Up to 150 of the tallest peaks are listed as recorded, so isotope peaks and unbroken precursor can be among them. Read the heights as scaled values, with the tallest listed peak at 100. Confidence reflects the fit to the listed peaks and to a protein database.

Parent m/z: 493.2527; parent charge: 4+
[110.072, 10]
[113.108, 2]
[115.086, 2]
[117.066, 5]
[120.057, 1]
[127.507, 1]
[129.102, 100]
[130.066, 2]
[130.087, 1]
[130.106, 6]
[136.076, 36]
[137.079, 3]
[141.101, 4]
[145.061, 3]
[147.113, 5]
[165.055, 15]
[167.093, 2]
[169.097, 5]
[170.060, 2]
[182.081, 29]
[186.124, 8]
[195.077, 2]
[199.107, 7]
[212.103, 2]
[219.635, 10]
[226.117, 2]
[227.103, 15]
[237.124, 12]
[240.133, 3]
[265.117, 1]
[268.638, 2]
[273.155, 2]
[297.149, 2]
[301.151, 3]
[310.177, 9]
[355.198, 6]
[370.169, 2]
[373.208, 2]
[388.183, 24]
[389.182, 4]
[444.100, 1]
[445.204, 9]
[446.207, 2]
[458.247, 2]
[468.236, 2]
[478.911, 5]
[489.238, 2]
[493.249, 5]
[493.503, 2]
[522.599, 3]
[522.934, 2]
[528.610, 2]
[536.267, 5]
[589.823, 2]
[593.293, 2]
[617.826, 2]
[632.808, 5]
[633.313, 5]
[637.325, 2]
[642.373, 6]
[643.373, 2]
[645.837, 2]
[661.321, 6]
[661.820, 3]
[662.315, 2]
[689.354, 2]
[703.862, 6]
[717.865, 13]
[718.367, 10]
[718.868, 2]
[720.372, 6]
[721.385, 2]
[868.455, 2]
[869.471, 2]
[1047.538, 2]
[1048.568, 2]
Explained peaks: 182.08 y1 +Y, 310.18 y2 +K, 536.27 y4 +PE, 268.64 y4^2+, 145.06 b2 +SG, 273.16 b3 +K, 388.18 b4 +D, 632.81 b11^2+, 661.32 b12^2+ +G, 717.87 b13^2+ +L, 478.91 b13^3+, 689.35 y6-NH3, 370.17 b4-H2O, 117.07 a2, 493.25 p^4+, 226.12 int PAG, 301.15 int GKD, 355.20 int PEK, 110.07 imm. H, 136.08 imm. Y, 137.08 imm. Y isotope, 389.18 b4 isotope, 493.50 p^4+ isotope, 633.31 b11^2+ isotope, 661.82 b12^2+ isotope, 718.37 b13^2+ isotope, 718.87 b13^2+ 2nd isotope
Potential peptides:
  SGKDPNH(cam)FRPAGLPEKY (uncertain, 45%)
  SGKD(cam)PNHFRPAGLPEKY (outside chance, 5%)
Positional isomers that this scan does not fully resolve.
Measured neutral mass: 1968.982 Da

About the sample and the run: The biological material was derived from Homo sapiens. Experimental condition: material: HDL from plasma; clinical group: hemodialysis, non-diabetic. Cleaved with trypsin. Instrument used: Q Exactive.